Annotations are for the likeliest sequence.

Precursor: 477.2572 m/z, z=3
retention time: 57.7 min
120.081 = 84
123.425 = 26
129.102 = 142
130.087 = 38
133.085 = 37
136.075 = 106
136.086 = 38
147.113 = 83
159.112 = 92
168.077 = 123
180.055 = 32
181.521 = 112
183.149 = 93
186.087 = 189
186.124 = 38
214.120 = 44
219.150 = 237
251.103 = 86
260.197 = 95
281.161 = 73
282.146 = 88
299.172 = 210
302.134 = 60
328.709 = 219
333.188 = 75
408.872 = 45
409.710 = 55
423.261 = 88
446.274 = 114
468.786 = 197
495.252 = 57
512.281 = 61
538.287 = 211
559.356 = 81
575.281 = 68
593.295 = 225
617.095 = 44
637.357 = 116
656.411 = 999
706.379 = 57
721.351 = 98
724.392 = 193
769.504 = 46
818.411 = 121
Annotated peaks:
ion	m/z
y1 +K	147.113
y2 +L	260.197
y3 +Y	423.261
y4 +D	538.287
y5 +V	637.357
y6 +S	724.392
b5	593.295
b6 +L	706.379
y1-H2O	129.102
y1-NH3	130.087
b5-H2O	575.281
b9-H2O(2+)	495.252
int. SVD	302.134
imm. Y	136.075
Sequence: KVYSDLSVDYLK
Chance of being right: 0.99
Modifications: none
Elemental formula: C66H104N14O21
Monoisotopic mass: 1428.7500 Da
Mass error: -0.2 ppm
Backbone bonds with an ion: 7 of 11
From protein: PGR5-like protein 1A (KIW84_042086, A0A9D4XBN5)
Order taken from the database: K1-D5
Likely also present: QGIPLITGR [z=2] - b2 186.087, b3 299.172, y3 333.188, y4 446.274, y5 559.356, y6 656.411

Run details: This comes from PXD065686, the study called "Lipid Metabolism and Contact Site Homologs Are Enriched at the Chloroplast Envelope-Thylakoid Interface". The analysed material came from Lathyrus oleraceus. Conditions of this sample: material: chloroplast membrane fraction; extract: sucrose gradient membrane fraction, in-gel tryptic digest. Digestion of the proteins employed trypsin. Acquisition was done on Orbitrap Eclipse.